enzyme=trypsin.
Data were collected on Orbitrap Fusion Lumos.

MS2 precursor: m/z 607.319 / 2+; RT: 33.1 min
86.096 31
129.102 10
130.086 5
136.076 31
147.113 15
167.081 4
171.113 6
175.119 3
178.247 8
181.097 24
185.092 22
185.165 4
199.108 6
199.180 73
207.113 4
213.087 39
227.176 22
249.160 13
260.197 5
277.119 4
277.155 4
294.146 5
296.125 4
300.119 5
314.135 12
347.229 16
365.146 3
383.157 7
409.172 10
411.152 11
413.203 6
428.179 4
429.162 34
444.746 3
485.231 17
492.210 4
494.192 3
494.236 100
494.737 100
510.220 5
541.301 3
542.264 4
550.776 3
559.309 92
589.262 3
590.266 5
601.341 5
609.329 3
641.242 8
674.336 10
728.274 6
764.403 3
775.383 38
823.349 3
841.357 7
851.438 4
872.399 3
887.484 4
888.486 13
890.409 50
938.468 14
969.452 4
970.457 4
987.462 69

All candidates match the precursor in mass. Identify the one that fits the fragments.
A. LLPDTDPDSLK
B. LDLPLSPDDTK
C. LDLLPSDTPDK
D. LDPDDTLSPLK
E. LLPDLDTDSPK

Chosen: A (LLPDTDPDSLK).

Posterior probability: 0.99
Marked peaks: 86.10 (imm(L/I)); 129.10 (y1-H2O); 130.09 (y1-NH3); 147.11 (y1); 185.09 (int PD-CO); 199.18 (a2); 213.09 (int PD); 227.18 (b2); 260.20 (y2); 296.13 (int PDT-H2O); 300.12 (int PDS); 314.14 (int PDT); 347.23 (y3); 413.20 (int PDSL); 429.16 (int PDTD); 485.23 (y9-H2O++); 494.24 (y9++); 494.74 (y9++ isotope); 541.30 (y5-H2O); 542.26 (y10-NH3++); 550.78 (y10++); 559.31 (y5); 641.24 (int PDTDPD); 674.34 (y6); 775.38 (y7); 872.40 (y8-H2O); 890.41 (y8); 969.45 (y9-H2O); 970.46 (y9-H2O isotope); 987.46 (y9)